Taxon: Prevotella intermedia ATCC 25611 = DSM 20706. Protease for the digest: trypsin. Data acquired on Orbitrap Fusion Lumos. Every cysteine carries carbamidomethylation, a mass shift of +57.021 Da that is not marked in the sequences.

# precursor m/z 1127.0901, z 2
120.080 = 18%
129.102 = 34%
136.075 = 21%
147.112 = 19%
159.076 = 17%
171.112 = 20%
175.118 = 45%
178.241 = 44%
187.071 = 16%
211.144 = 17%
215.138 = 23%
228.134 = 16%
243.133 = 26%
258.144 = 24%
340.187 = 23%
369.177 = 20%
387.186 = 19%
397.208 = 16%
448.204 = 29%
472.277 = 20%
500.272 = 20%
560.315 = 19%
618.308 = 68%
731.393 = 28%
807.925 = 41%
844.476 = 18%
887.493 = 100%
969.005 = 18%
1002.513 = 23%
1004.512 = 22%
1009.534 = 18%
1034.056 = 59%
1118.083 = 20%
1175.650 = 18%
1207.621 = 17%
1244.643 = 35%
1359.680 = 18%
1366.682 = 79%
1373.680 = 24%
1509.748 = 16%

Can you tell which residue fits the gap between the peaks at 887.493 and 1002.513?
The spacing comes out at 115.020. That corresponds to aspartate (D), residue mass 115.027.

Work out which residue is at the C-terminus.
Residue: arginine (R).

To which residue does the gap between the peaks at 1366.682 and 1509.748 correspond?
That is a gap of 143.066, so it matches glutamate (E) with methylation (residue mass 143.058).

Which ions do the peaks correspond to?
175.118: y1 +R, 560.315: y5, 887.493: y8 +E(+14.02)IA, 1002.513: y9 +D, 1244.643: y11 +LE, 1359.680: y12 +D, 807.925: y14^2+ +VR, 1034.056: y18^2+, 187.071: b2 +GE, 397.208: b4 +LP, 1009.534: b9, 1366.682: b12 +LED, 1509.748: b13 +E(+14.02), 969.005: y17-NH3^2+, 159.076: a2, 1118.083: precursor-H2O^2+, 171.112: int GL, 211.144: int LP, 215.138: int EL-CO, 228.134: int LN, 243.133: int EL, 340.187: int ELP

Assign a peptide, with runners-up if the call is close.
GELPLEVRDLEDE(+14.02)IAGLNTR (confidence 0.90)

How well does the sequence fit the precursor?
The error is +0.4 ppm, given a calculated m/z of 1127.0897.